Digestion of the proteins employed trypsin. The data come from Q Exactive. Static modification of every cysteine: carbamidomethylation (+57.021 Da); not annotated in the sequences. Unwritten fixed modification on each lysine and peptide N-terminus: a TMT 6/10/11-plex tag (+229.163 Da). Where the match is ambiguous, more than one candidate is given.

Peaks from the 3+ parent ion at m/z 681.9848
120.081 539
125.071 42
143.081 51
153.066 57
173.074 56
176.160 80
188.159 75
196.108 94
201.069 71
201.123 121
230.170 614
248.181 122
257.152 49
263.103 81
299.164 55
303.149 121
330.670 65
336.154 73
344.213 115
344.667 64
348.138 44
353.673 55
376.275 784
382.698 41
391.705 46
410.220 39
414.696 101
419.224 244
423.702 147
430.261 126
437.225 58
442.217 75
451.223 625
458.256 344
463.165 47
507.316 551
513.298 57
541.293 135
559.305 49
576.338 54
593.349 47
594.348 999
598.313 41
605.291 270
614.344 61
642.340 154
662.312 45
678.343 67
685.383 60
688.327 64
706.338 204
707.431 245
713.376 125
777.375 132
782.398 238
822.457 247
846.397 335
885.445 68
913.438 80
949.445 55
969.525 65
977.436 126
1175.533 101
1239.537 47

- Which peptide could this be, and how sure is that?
  NNM[Oxidation]TAS[Phospho]MFDLSMK, near certain

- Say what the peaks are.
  [(120.081, "F immonium"), (201.123, "int LS"), (230.170, "tag ion"), (263.103, "int FD"), (344.213, "b1"), (376.275, "y1"), (430.261, "a2"), (458.256, "b2"), (507.316, "y2"), (541.293, "b3-CH4SO"), (576.338, "y3-H2O"), (594.348, "y3"), (605.291, "b3"), (642.340, "b4-CH4SO"), (678.343, "a4"), (688.327, "b4-H2O"), (706.338, "b4"), (707.431, "y4"), (713.376, "b5-CH4SO"), (777.375, "b5"), (822.457, "y5"), (846.397, "b6-H3PO4"), (969.525, "y6"), (977.436, "b7-H3PO4"), (1239.537, "b9-H3PO4")]

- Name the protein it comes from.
  Rab11 family-interacting protein 1 (RAB11FIP1, Q6WKZ4), residues 151 to 163; it is shared, with other genes numbering 1.

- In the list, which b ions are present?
  b1, b2, b3, b4 and b5.

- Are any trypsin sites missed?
  No missed sites.

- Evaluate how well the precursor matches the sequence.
  The calculated m/z is 681.9833, so the error is +2.1 ppm.